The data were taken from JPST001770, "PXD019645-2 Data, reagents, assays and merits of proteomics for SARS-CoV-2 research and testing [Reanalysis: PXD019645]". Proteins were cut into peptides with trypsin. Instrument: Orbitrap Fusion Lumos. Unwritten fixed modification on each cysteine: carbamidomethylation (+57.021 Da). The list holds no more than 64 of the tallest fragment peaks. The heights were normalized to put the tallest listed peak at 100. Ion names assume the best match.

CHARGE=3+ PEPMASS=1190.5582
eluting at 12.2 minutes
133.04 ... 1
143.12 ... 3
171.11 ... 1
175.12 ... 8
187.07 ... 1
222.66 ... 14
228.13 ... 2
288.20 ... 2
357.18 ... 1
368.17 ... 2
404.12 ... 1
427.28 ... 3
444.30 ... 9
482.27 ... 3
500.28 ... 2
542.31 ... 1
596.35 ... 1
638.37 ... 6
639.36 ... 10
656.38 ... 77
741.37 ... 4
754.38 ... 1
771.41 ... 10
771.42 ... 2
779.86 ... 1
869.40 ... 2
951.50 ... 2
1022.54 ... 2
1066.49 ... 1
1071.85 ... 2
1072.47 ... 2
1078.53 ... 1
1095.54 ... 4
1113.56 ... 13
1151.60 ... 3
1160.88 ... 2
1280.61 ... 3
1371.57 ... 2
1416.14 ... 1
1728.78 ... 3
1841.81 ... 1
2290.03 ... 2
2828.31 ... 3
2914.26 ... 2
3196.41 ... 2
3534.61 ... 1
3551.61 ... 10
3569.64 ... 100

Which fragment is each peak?
175.12  y_1 +R
444.30  y_3 +LR
222.66  y_3²⁺
656.38  y_5 +PD
771.41  y_6 +D
1113.56  y_9 +QVD
779.86  y_13²⁺
2290.03  y_19
171.11  b_2 +AV
228.13  b_3 +G
357.18  b_4 +E
741.37  b_7 +PMR
951.50  b_9 +PL
1022.54  b_10 +A
1151.60  b_11 +E
1280.61  b_12 +E
1841.81  b_16
2914.26  b_26
427.28  y_3-NH3
542.31  y_4-NH3
638.37  y_5-H2O
639.36  y_5-NH3
754.38  y_6-NH3
869.40  y_7-NH3
1095.54  y_9-H2O
143.12  a_2
3569.64  precursor
187.07  int GE
404.12  int CDQ
482.27  int PDLR
133.04  immonium C(cam)

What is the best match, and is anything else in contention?
AVGEPMRPLAEECCQLGLGLCDQVDDPDLRR
Conf.: firm

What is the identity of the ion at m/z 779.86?
Ion: y_13²⁺. m/z: 779.86. Corresponds to the last 13 residues (GLCDQVDDPDLRR), charge 2+.